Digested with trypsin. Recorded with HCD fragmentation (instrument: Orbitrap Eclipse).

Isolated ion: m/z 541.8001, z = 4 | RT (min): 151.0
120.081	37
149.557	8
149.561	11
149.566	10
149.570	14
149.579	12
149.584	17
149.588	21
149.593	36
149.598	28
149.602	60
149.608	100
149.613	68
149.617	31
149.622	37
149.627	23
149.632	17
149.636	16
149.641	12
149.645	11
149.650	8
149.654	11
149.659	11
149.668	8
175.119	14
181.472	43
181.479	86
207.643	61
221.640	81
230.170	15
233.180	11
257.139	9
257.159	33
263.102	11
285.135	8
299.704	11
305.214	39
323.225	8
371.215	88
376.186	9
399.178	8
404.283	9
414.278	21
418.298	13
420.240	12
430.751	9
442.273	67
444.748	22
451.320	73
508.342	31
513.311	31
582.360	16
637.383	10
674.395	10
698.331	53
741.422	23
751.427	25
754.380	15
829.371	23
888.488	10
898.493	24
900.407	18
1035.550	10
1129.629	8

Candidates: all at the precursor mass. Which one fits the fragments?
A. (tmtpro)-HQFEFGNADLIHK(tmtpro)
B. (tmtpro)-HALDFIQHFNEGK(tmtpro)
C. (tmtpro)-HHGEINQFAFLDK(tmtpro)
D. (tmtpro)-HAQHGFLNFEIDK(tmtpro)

Chosen: B ((tmtpro)-HALDFIQHFNEGK(tmtpro)). Match counts for b and y ions: 3 for A, 15 for B, 3 for C and 5 for D.

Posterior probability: 99%
Fragment ions:
| m/z | ion |
|---|---|
| 120.081 | imm F |
| 221.640 | b1(2+) |
| 257.159 | b2(2+) |
| 305.214 | tag ion |
| 371.215 | b4(2+) |
| 376.186 | internal LDF |
| 399.178 | internal HFN |
| 414.278 | a1 |
| 442.273 | b1 |
| 444.748 | b5(2+) |
| 451.320 | y1 |
| 508.342 | y2 |
| 513.311 | b2 |
| 637.383 | y3 |
| 741.422 | b4 |
| 751.427 | y4 |
| 888.488 | b5 |
| 898.493 | y5 |
| 1035.550 | y6 |
| 1129.629 | b7 |